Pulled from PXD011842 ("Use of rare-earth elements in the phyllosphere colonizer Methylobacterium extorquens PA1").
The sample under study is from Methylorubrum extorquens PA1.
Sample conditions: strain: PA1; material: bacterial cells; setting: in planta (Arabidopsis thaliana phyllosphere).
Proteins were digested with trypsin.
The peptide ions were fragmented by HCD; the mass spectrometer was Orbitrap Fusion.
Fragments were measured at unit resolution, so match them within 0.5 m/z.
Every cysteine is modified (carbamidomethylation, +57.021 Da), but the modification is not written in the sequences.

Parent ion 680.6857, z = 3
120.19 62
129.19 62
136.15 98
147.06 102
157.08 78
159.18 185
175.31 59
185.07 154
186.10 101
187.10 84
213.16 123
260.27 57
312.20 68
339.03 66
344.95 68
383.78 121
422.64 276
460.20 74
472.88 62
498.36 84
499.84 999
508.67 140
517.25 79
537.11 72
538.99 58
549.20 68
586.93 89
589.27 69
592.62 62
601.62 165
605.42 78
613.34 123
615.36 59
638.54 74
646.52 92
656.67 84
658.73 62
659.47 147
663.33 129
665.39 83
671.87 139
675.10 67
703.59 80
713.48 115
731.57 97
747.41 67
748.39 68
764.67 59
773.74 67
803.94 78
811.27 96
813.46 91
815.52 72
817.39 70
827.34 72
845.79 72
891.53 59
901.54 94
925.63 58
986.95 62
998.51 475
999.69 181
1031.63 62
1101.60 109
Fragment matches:
ion	m/z
y1 +R	175.31
y4 +DVA	460.20
y5 +E	589.27
y7 +SA	747.41
y8 2+ +P	422.64
y9 +G	901.54
y10 +P	998.51
y10 2+	499.84
y11 2+ +V	549.20
y14 2+ +GGM	671.87
y17 2+ +SAE	815.52
b2 +VL	213.16
b3 +V	312.20
b5 +VS	498.36
y1-H2O	157.08
y8-NH3	827.34
b14-H2O 2+	638.54
a2	185.07
y10 iso1	999.69
Proposed peptides:
#1 VLVVSAEGGMVPGPSAEDVAR - confident
Measured neutral mass: 2039.035 Da